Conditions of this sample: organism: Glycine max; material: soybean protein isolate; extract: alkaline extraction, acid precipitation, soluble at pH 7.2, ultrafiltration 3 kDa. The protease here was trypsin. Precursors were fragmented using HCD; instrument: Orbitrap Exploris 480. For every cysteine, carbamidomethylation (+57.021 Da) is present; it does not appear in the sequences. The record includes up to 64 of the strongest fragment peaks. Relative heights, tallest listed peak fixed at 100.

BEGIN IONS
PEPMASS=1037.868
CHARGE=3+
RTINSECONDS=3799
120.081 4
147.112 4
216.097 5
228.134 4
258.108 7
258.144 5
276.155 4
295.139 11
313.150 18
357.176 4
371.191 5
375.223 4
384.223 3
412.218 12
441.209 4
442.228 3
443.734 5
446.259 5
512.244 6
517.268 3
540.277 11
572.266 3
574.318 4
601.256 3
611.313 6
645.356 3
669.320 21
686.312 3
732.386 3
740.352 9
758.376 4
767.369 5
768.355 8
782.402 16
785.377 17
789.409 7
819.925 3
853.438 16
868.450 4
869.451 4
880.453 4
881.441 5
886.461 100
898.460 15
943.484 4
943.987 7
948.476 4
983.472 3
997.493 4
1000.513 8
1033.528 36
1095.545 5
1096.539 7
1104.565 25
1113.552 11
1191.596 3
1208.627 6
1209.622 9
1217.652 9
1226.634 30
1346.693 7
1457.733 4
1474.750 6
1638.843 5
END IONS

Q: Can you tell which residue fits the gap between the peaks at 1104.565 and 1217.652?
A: The spacing of 113.087 matches leucine or isoleucine (L/I), whose residue mass is 113.084.

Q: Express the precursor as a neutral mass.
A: 3110.582 Da; that is (m/z − 1.00728) times 3.

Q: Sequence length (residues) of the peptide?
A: 30 residues.

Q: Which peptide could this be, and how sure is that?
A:
- LAGSQDNVISQIPSQVQELAFPGSAQAVEK (prob. 0.99)

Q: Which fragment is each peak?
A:
immonium F	120.081
y1	147.112
int SQ	216.097
int QV	228.134
int QE	258.108
y2-18	258.144
y2	276.155
int PSQ-18	295.139
int PSQ	313.150
int VQE	357.176
int QEL	371.191
y3	375.223
int PSQV	412.218
int PGSAQ	441.209
int DNVI	442.228
y9^2	443.734
y4	446.259
int PGSAQA	512.244
y10^2	517.268
int PSQVQ	540.277
b6	572.266
y5	574.318
y6	645.356
int PSQVQE	669.320
b7	686.312
y7	732.386
b8-18	767.369
b8-17	768.355
b8	785.377
y8	789.409
y9-18	868.450
b9-18	880.453
b9-17	881.441
y9	886.461
b9	898.460
y18^2	943.484
y18^2+i	943.987
y10	1033.528
b11-18	1095.545
b11-18+i	1096.539
y11	1104.565
b11	1113.552
b12-18	1208.627
y12	1217.652
b12	1226.634
y13	1346.693
y14-17	1457.733
y14	1474.750

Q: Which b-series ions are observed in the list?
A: b6, b7, b8, b9, b11 and b12.

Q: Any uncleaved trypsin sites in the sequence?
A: No, none.

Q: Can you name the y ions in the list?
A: y1, y2, y3, y4, y5, y6, y7, y8, y9, y10, y11, y12, y13, y14 and y18.

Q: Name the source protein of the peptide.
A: Beta-conglycinin alpha subunit 1 (CG-3, P0DO16, Glycine max), residues 539 to 568 (shared; other genes: 5).